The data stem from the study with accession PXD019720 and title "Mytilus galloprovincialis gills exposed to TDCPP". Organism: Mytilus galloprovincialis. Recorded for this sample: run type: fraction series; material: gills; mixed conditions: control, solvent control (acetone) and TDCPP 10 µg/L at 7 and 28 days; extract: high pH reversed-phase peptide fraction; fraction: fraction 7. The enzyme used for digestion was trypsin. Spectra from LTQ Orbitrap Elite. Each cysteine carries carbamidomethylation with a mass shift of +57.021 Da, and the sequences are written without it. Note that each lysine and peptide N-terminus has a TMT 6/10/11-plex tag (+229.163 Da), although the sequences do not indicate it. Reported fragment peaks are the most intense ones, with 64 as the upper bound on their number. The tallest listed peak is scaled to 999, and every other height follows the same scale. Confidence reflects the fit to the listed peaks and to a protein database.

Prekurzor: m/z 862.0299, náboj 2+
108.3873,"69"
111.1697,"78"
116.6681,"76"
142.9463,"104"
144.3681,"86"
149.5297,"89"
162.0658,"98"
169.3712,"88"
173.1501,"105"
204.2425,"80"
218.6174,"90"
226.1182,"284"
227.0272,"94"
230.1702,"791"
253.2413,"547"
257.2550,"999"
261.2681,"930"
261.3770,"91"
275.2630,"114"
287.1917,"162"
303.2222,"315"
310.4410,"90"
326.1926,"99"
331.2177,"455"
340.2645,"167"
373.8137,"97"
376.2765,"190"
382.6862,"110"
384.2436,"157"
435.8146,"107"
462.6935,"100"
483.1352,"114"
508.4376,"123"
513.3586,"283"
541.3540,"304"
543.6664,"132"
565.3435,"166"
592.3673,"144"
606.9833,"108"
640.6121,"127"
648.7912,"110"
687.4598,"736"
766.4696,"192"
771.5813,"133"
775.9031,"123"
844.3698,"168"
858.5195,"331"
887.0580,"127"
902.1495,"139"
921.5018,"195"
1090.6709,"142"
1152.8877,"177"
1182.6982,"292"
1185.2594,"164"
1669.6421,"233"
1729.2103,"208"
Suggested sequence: TPLPQVGNPTLK, secure
Monoisotopic mass: 1722.0446 Da
Backbone bonds with an ion: 6 of 11
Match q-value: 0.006
Observed mass: 1722.045 Da
Order taken from the database: P2-L3, P4-Q5, G7-N8, P9-L11
Peak identities:
230.1702,whole tag
303.2222,a1
331.2177,b1
376.2765,y1
513.3586,a3
541.3540,b3
687.4598,y4
766.4696,b5
858.5195,y6
1182.6982,y9